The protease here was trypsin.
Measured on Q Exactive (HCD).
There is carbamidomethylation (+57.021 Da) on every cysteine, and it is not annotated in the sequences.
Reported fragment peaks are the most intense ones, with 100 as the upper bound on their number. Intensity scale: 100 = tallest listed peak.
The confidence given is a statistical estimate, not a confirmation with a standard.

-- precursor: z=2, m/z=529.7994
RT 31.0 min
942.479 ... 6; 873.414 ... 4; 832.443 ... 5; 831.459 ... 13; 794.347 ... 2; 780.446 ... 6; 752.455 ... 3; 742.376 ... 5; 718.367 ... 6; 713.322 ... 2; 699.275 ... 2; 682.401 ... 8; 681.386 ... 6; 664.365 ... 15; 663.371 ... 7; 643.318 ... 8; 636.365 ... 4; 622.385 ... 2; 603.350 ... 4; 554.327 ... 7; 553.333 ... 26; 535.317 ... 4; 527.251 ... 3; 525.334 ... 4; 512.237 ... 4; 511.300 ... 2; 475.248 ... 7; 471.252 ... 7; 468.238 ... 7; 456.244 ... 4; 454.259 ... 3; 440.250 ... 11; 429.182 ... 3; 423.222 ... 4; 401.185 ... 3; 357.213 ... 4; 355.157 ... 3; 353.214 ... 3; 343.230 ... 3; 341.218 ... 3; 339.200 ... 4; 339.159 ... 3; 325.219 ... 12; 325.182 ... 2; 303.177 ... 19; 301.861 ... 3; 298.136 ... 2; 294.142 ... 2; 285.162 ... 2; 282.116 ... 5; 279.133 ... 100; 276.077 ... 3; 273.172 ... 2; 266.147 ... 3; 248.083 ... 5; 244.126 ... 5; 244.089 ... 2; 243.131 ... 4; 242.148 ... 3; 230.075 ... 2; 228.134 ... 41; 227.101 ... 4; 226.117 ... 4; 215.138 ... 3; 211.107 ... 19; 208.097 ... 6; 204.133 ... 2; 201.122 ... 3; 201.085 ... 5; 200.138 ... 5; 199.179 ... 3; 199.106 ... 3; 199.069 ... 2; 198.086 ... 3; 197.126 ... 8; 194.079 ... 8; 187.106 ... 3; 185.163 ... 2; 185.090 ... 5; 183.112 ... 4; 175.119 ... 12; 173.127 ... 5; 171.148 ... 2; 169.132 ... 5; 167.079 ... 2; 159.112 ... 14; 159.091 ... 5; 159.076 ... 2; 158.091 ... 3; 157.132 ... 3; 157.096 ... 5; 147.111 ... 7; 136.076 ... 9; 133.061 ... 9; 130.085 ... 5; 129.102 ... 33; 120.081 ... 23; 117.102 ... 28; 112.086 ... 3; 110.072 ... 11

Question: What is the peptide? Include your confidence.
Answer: VQLDKPVPY
Certainty: 99%

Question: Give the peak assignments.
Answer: 136.076 (imm Y), 200.138 (a2), 211.107 (b2-NH3), 228.134 (b2), 279.133 (y2), 341.218 (b3), 357.213 (internal-LDK), 440.250 (internal-DKPV), 456.244 (b4), 471.252 (y8-H2O 2+), 475.248 (y4), 603.350 (y5), 663.371 (b6-H2O), 664.365 (b6-NH3), 681.386 (b6), 718.367 (y6), 831.459 (y7), 942.479 (y8-NH3)

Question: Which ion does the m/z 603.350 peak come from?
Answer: For m/z 603.350, the assignment is y5: the last 5 residues (KPVPY), charge 1+.

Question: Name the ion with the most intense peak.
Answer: The peak at m/z 279.133 comes from y2, that is, the last 2 residues (PY), charge 1+.

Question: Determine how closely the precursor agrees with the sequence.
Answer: Theory gives m/z 529.7977; the error is then +3.3 ppm.

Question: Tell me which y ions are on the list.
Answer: y2, y4, y5, y6 and y7.